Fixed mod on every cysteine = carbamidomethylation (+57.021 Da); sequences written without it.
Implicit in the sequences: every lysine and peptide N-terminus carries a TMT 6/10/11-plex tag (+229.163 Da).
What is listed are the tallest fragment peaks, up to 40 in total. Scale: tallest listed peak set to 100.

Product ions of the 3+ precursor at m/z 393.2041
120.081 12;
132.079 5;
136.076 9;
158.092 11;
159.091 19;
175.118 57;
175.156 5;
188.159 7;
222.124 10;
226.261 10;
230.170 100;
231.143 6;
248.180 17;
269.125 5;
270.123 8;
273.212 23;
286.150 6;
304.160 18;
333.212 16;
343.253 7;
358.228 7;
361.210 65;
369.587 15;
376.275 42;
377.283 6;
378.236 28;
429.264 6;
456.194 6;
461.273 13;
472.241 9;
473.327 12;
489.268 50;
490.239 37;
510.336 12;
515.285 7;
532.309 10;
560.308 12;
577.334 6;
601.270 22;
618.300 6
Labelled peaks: 175.12 is y1 +R, 304.16 is y2 +E, 490.24 is y3 +W, 618.30 is y4 +Q, 361.21 is b1 +M, 489.27 is b2 +Q, 560.31 is b3 +A, 158.09 is y1-NH3, 286.15 is y2-H2O, 601.27 is y4-NH3, 472.24 is b2-NH3, 333.21 is a1, 461.27 is a2, 532.31 is a3, 159.09 is immonium W, 230.17 is tag ion
Top hit: MQAQWER
Reliability: firm
Next best: none in contention
Mods: only the fixed ones; Molecular formula: C48[13C]4H81N14[15N]O14S; Calculated monoisotopic mass: 1176.5913 Da; Mass error: -0.7 ppm; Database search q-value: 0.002; Protein's organism: Homo sapiens

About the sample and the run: The analysed material came from Homo sapiens. The sample: strain: SaOS-2; material: osteosarcoma cells; tmt mix: MST4 overexpression and empty vector control, three replicates each. Digest: trypsin. Measured on Orbitrap Fusion (HCD).